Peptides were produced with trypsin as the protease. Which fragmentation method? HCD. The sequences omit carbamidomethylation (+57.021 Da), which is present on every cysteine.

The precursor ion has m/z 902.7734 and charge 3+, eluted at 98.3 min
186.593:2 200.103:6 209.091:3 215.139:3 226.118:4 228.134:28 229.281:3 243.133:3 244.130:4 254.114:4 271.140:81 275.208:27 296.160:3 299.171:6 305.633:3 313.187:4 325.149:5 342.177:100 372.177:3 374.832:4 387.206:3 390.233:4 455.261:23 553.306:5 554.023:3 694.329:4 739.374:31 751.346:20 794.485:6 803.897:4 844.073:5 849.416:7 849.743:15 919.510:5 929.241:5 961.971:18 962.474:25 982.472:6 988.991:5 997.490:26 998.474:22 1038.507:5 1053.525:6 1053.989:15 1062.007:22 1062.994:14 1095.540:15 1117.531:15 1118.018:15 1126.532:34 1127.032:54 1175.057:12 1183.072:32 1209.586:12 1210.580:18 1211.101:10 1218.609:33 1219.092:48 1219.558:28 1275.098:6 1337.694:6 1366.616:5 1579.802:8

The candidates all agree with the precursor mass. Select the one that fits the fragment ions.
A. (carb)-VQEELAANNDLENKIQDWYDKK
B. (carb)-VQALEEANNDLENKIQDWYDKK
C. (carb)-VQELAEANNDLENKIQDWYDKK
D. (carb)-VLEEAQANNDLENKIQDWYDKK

B, which is (carb)-VQALEEANNDLENKIQDWYDKK. Ion types: b and y; matched: 12 for A, 17 for B, 13 for C and 10 for D.

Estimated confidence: 0.99
Interpreted peaks:
200.103 → int(QA)
215.139 → int(LE-CO)
243.133 → int(LE)
244.130 → int(DK)
254.114 → b2-NH3
271.140 → b2
275.208 → y2
313.187 → int(QAL)
325.149 → b3-NH3
342.177 → b3
372.177 → int(LEE)
390.233 → y3
455.261 → b4
553.306 → y4
739.374 → y5
961.971 → y15 2+
962.474 → y15 2+ 13C
982.472 → y7
997.490 → y16 2+
1062.007 → y17 2+
1095.540 → y8
1117.531 → y18-H2O 2+
1118.018 → y18-NH3 2+
1126.532 → y18 2+
1127.032 → y18 2+ 13C
1183.072 → y19 2+
1209.586 → y20-H2O 2+
1218.609 → y20 2+
1337.694 → y10
1579.802 → y12